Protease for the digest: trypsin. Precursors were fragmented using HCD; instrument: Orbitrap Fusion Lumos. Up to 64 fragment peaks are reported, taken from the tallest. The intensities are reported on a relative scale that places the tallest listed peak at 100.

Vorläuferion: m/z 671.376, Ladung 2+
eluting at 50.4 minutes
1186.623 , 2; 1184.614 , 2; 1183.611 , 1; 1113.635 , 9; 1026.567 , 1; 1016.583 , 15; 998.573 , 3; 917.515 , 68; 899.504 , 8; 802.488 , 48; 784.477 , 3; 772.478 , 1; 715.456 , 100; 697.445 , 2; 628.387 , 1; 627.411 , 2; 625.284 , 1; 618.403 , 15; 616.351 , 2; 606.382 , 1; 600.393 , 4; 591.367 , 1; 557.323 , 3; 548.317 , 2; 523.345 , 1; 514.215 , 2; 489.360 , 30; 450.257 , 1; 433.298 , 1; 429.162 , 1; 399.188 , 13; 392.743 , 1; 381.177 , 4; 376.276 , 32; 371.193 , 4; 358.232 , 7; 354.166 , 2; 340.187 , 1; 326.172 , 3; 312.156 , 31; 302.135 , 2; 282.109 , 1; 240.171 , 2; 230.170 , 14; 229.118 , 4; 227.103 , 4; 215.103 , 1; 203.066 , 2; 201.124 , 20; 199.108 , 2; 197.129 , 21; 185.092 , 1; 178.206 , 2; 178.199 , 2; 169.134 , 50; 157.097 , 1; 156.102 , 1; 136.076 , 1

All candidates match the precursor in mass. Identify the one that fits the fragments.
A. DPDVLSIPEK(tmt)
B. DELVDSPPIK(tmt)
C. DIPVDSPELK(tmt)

Chosen: C (DIPVDSPELK(tmt)). Counting the matched b and y ions gives 3 for A, 2 for B and 11 for C.

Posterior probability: 99%
Ion assignments: {"int. SP-CO": 157.10, "int. PV-CO": 169.13, "int. SP": 185.09, "int. PV": 197.13, "int. PE-CO": 199.11, "a(2)": 201.12, "int. DS": 203.07, "int. VD": 215.10, "int. PE": 227.10, "b(2)": 229.12, "whole tag": 230.17, "int. VDS": 302.14, "int. PVD": 312.16, "b(3)": 326.17, "int. PEL": 340.19, "y(1)": 376.28, "y(5)-H2O 2+": 392.74, "int. PVDS": 399.19, "int. DSPE": 429.16, "y(6)-H2O 2+": 450.26, "y(2)": 489.36, "y(8)-H2O 2+": 548.32, "y(8) 2+": 557.32, "y(3)-H2O": 600.39, "y(3)": 618.40, "int. PVDSPE": 625.28, "y(4)-H2O": 697.45, "y(4)": 715.46, "y(5)-H2O": 784.48, "y(5)": 802.49, "y(6)-H2O": 899.50, "y(6)": 917.52, "y(7)-H2O": 998.57, "y(7)": 1016.58, "y(8)": 1113.64}